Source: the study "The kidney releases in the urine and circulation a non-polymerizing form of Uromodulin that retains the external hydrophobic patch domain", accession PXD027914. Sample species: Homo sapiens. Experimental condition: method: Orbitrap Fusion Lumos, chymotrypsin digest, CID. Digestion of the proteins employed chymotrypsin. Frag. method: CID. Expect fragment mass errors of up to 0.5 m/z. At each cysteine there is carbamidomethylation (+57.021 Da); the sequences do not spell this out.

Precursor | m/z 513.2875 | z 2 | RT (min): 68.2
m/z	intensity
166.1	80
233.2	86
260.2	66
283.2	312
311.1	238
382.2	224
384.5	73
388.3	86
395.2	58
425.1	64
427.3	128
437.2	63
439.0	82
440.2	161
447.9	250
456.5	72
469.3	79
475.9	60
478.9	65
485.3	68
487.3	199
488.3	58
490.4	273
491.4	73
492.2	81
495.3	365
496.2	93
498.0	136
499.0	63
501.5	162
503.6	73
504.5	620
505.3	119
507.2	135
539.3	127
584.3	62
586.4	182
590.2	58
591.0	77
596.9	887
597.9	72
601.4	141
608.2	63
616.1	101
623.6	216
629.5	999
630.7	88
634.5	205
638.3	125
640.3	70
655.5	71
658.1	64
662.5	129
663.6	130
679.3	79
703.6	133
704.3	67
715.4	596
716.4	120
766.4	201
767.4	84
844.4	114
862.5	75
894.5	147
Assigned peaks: 260.2 -> y2 +KL, 388.3 -> y3 +Q, 487.3 -> y4 +V, 586.4 -> y5 +V, 715.4 -> y6 +E, 862.5 -> y7 +F, 311.1 -> b2 +YF, 440.2 -> b3 +E, 539.3 -> b4 +V, 638.3 -> b5 +V, 766.4 -> b6 +Q, 894.5 -> b7 +K, 447.9 -> b7++, 469.3 -> y4-H2O, 283.2 -> a2, 504.5 -> p-H2O++, 488.3 -> y4 iso1, 716.4 -> y6 iso1, 767.4 -> b6 iso1
Call: YFEVVQKL
Match probability: 0.99
Formula: C50H76N10O13
Calculated mass: 1024.5593 Da
Precursor error: +1.1 ppm
Intensity explained: 36%
Bonds covered: 7 of 7
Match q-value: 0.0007
From protein: Copine-3 (CPNE3, O75131)
Position in protein: 68-75
Protein's organism: Homo sapiens
Measured neutral mass: 1024.560 Da
Stretches of unproven order: none